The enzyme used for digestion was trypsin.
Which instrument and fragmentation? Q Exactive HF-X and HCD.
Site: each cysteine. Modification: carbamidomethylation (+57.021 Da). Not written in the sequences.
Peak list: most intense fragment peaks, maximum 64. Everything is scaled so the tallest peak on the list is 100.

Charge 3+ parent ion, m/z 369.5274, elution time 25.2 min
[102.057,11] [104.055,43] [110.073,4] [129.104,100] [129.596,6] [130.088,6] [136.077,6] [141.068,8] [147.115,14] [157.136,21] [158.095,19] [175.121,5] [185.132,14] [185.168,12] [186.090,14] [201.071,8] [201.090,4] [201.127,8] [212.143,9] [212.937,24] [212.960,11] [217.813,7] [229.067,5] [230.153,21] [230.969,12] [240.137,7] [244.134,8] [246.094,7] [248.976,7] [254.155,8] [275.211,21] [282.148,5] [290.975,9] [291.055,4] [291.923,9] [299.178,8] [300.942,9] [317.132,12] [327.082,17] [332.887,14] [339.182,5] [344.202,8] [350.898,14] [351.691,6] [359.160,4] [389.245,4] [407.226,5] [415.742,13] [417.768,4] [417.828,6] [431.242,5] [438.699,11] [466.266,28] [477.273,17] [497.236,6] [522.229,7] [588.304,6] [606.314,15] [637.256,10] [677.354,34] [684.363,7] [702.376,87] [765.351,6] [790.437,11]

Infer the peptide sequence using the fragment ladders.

Given a precursor m/z of 369.5274 and a charge of 3+, the neutral mass equals 1105.560 Da.

Stepping through the y ions from the C-terminus, beginning from water plus a proton (19.018):
y1 147.115: +128.097 = K
y2 275.211: +128.096 = K
y4 477.273: +202.062 = a mass that would fit A + M, or D + S
y5 606.314: +129.041 = E
y6 677.354: +71.040 = A
y7 790.437: +113.083 = L/I
The last y ion falls 316.13 short of MH+, which corresponds to a mass that would fit C(+57.02) + R

The b-ion series, read from the N-terminus, with a start of 1.007 (one proton):
b2 246.094: +245.087 = a mass that would fit M + N
b3 317.132: +71.038 = A

These steps get as far as (245.087 Da)ALAE(202.062 Da)KK, leaving the gaps open. Mass does not tell L from I, so L stands for either.

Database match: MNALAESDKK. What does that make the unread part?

MN weighs 245.083, for the gap of 245.087.
SD weighs 202.059, for the gap of 202.062.
Calculated mass 1105.544 Da; observed 1105.560 Da.

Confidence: high, 99%
Identified fragments: {"imm. E": 102.057, "imm. M": 104.055, "y1-H2O": 129.104, "y2-NH3++": 129.596, "y1-NH3": 130.088, "y1": 147.115, "b2-NH3": 229.067, "b2": 246.094, "y2": 275.211, "int. NAL": 299.178, "b3": 317.132, "y6++": 339.182, "y8++": 431.242, "y4": 477.273, "y5-H2O": 588.304, "y5": 606.314, "y6": 677.354, "y7": 790.437}